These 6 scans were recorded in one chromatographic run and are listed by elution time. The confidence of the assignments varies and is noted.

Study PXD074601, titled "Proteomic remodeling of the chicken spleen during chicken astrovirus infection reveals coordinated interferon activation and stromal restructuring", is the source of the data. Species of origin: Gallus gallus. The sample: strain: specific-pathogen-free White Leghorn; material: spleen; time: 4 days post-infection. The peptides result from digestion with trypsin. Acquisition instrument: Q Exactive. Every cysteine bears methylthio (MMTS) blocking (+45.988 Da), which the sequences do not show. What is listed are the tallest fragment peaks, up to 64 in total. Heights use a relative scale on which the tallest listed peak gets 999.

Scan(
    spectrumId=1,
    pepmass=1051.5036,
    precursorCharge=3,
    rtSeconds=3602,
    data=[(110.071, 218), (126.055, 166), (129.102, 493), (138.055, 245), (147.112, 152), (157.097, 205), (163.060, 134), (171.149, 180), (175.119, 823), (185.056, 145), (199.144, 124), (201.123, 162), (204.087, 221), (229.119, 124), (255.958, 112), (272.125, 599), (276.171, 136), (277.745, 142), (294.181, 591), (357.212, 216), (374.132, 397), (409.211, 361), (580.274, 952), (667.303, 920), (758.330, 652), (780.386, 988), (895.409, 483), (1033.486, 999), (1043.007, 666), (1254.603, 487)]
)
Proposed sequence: no confident match

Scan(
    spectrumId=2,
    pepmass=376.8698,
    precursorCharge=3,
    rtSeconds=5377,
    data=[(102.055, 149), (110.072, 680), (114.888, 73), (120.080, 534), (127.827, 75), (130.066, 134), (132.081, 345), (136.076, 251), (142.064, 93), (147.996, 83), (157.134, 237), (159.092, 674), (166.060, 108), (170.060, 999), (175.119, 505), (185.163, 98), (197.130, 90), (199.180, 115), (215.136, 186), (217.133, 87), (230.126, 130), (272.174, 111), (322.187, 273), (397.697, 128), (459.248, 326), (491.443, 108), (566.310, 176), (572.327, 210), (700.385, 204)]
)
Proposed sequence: unidentified

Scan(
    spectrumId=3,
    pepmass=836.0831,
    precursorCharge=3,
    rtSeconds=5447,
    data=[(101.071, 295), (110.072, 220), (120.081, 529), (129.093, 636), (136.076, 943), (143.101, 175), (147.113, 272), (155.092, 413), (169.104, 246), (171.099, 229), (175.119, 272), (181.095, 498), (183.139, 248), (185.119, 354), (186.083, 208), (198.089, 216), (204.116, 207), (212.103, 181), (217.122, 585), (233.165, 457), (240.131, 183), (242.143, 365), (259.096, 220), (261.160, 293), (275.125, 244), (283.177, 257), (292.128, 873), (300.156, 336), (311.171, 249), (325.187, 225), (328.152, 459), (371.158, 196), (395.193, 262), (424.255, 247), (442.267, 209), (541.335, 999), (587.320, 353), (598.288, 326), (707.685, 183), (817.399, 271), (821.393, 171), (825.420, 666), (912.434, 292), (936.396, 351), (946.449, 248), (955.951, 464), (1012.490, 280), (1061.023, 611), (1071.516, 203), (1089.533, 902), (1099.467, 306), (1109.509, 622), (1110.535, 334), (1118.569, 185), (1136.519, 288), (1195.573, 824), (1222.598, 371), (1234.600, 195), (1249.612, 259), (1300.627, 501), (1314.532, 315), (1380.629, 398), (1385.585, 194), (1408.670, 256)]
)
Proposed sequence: AGSIGPLSVEGTHPDGQTGLGIEEGK - probable, 90%
Modified residues: none
Calculated mass: 2505.2347 Da
Explained peaks:
a2 101.071
imm H 110.072
y1 147.113
b3-H2O 198.089
b4-H2O 311.171
y18(2+) 912.434
y19(2+) 955.951
y20(2+) 1012.490
y21(2+) 1061.023
y11-NH3 1071.516
y22(2+) 1089.533
y13 1300.627

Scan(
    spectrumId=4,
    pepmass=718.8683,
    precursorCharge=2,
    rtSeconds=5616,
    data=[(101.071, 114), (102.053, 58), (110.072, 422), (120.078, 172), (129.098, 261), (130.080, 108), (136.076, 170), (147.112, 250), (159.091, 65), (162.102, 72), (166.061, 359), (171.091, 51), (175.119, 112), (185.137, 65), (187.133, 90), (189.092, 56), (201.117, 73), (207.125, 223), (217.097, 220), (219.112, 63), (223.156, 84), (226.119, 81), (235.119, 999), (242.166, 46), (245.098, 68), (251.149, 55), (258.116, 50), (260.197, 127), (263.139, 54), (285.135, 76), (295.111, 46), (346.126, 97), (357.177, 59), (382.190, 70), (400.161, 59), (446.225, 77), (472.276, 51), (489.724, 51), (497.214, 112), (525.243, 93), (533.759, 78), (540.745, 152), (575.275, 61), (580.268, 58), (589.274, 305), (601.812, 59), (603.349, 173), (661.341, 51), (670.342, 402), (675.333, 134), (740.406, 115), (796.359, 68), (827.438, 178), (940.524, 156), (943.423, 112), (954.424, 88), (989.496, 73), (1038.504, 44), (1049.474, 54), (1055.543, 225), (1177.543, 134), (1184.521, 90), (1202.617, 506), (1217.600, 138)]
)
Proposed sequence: no confident match

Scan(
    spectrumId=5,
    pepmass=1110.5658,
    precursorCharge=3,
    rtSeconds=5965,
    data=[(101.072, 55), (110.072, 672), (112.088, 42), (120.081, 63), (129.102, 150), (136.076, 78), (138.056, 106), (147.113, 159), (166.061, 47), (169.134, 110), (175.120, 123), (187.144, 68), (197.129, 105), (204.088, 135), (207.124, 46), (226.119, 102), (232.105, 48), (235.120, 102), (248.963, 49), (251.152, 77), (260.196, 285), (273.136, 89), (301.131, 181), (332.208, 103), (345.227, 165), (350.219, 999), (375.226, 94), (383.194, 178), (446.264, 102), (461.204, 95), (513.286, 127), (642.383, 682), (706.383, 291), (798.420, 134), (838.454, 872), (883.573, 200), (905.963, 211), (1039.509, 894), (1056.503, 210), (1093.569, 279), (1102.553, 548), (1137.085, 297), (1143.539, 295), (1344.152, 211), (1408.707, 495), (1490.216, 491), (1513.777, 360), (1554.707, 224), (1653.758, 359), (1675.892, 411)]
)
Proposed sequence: no reliable match

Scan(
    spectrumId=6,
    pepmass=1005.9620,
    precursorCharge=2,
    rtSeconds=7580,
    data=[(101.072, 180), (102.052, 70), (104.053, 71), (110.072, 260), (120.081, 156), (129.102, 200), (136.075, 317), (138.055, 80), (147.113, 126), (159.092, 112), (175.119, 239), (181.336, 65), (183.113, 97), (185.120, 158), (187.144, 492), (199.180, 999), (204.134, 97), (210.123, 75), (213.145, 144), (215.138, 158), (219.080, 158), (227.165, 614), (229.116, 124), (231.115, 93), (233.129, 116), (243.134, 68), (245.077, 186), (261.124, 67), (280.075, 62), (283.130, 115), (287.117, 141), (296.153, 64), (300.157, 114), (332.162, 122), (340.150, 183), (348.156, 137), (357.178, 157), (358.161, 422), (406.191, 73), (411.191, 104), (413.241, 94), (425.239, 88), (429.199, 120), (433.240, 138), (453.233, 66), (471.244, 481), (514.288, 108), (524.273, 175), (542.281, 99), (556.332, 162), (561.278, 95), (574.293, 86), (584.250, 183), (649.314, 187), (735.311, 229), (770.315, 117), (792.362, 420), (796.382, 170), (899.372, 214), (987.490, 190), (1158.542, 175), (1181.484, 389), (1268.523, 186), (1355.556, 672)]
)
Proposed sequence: EDLLADQLHHECLSWR - possible, 50%
Explained peaks:
imm Q 101.072
imm H 110.072
imm W 159.092
y1 175.119
b2 245.077
internal LAD 300.157
b3-H2O 340.150
internal DQL 357.178
b3 358.161
internal DLLA 413.241
b4-H2O 453.233
b4 471.244
a5 514.288
b5-H2O 524.273
b5 542.281